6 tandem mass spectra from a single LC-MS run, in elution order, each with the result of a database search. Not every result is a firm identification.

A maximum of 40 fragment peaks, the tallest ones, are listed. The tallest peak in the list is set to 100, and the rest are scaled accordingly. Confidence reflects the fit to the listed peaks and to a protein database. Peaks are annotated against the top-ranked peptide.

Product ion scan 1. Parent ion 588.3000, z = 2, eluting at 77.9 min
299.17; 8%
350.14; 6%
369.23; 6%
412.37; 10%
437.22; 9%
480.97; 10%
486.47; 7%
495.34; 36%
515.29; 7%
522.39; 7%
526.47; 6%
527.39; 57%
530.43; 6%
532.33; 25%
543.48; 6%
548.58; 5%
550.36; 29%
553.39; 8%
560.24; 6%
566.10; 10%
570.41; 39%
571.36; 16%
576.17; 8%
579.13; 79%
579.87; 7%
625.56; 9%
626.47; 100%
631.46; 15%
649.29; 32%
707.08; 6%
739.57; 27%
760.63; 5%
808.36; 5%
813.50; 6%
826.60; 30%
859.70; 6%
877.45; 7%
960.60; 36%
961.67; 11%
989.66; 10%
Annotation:
299.17,y2
350.14,b3
412.37,y3
437.22,b4
486.47,y8-H2O(2+)
495.34,y8(2+)
522.39,a5
527.39,y4
532.33,b5-H2O
550.36,b5
579.13,parent-H2O(2+)
626.47,y5
631.46,b6-H2O
649.29,b6
739.57,y6
826.60,y7
877.45,b8
989.66,y8
Proposed peptide: GEYSLVDLNR(+10.01)
Conf.: confident, 99%
Other possibilities: nothing close

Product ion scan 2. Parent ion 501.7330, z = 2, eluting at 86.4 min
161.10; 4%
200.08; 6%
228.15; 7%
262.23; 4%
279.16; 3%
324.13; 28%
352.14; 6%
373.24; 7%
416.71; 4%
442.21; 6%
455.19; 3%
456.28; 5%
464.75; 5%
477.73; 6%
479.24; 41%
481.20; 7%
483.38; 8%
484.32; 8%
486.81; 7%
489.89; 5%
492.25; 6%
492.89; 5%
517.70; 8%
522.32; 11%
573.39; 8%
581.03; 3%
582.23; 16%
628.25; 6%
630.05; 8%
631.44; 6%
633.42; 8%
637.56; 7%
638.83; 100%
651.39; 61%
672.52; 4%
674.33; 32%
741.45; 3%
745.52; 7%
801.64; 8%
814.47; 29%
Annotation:
161.10,a1
262.23,y2
324.13,a2
352.14,b2
481.20,b3
492.89,parent-H2O(2+)
522.32,y4
628.25,b4
633.42,y5-H2O
651.39,y5
741.45,b5
814.47,y6
Proposed peptide: (+57.02)-MYEFLDK
Conf.: fairly confident, 90%
Other possibilities: nothing close

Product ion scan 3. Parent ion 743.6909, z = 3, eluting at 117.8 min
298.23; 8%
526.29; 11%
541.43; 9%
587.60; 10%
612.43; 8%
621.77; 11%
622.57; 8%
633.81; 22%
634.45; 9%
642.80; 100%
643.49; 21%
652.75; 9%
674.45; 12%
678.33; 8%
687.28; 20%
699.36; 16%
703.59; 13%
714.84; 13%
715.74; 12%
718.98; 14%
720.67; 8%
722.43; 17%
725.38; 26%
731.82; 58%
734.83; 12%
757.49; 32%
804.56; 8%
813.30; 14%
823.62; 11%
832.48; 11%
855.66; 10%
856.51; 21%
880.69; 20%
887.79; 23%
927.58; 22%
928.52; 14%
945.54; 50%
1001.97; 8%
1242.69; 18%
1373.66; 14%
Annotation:
621.77,b12(2+)
642.80,y11(2+)
643.49,y5
687.28,b13(2+)
699.36,y12(2+) or b7-H2O
757.49,y6
813.30,y14(2+)
832.48,b8
856.51,y7
927.58,b9-H2O
945.54,b9
1242.69,b12
1373.66,b13
Proposed peptide: ATDNTTIDIPEAMVNTELDR(+10.01)
Conf.: fairly confident, 90%
Other possibilities: nothing close

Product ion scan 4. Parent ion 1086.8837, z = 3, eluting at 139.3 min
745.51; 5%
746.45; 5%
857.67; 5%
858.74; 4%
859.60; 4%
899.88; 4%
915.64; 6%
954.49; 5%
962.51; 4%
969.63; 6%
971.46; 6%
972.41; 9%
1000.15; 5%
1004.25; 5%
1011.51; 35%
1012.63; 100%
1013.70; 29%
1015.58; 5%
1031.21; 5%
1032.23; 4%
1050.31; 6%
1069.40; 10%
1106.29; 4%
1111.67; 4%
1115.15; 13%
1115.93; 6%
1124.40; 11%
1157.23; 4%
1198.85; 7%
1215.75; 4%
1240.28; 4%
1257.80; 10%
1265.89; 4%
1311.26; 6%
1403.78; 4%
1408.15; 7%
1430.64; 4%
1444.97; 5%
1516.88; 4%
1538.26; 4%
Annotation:
745.51,y7
915.64,y9
972.41,b18-NH3(2+)
1000.15,y19(2+)
1012.63,y10
1013.70,y10 isotope
1031.21,b19(2+)
1106.29,y21(2+)
1111.67,y11
1115.15,b21-H2O(2+)
1124.40,b21(2+)
1198.85,y12
1257.80,b24(2+)
1265.89,y24(2+)
Proposed peptide: DLGITNDVGYIVTK(+8.01)DDMTTSVPGIFAAGDVR(+10.01)
Conf.: fairly confident, 90%
Other possibilities: nothing close

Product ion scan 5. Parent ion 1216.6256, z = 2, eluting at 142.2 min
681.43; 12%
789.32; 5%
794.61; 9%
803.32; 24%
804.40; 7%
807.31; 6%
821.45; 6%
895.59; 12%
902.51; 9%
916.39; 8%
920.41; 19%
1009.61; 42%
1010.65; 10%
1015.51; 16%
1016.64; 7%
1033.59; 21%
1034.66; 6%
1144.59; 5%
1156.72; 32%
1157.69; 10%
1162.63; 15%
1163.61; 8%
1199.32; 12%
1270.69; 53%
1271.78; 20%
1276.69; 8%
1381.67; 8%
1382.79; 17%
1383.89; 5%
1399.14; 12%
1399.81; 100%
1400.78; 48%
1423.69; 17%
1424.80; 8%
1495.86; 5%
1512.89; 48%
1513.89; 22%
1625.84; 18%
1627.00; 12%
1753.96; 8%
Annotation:
681.43,y6
789.32,b7-H2O
794.61,y7
807.31,b7
895.59,y8
902.51,b8-H2O
920.41,b8
1009.61,y9
1010.65,y9 isotope
1015.51,b9-H2O
1033.59,b9
1034.66,b9 isotope
1144.59,b10-H2O
1156.72,y10
1157.69,y10 isotope
1162.63,b10
1163.61,b10 isotope
1270.69,y11
1271.78,y11 isotope
1276.69,b11
1382.79,y12-NH3
1383.89,y12-NH3 isotope
1399.81,y12
1400.78,y12 isotope
1423.69,b12
1424.80,b12 isotope
1495.86,y13-NH3
1512.89,y13
1513.89,y13 isotope
1625.84,y14
1627.00,y14 isotope
1753.96,y15
Proposed peptide: VSFTDEQLIENFNTLQDVLAK(+8.01)
Conf.: confident, 99%
Other possibilities: nothing close

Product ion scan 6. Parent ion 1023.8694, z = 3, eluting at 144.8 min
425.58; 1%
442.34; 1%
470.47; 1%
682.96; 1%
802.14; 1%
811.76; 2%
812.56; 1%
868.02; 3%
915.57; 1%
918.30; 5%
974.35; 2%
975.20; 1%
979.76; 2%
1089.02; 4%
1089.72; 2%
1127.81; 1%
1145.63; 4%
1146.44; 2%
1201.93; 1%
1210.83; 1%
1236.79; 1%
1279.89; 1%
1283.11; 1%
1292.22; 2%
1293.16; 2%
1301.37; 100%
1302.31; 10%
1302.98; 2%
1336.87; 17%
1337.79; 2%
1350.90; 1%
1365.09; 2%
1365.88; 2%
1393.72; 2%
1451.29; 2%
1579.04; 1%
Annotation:
811.76,y14(2+)
918.30,y16(2+)
1089.02,y19(2+)
Proposed peptide: LGDLAPTLLDLLNVEQPEDMTGESLIK(+8.01)H
Conf.: leaning, 80%
Other possibilities: nothing close

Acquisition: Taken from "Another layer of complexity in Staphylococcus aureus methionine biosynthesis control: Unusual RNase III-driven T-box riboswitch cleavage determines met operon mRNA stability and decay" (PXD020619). Sample source (organism): Staphylococcus aureus subsp. aureus str. Newman. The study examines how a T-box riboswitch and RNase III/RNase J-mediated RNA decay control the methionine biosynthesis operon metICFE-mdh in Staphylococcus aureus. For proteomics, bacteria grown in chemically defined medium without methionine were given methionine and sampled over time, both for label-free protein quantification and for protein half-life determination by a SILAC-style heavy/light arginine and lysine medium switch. The sample was digested using trypsin. Peptide fragmentation: CID. Low-resolution MS/MS; allow 0.5 m/z on fragment masses.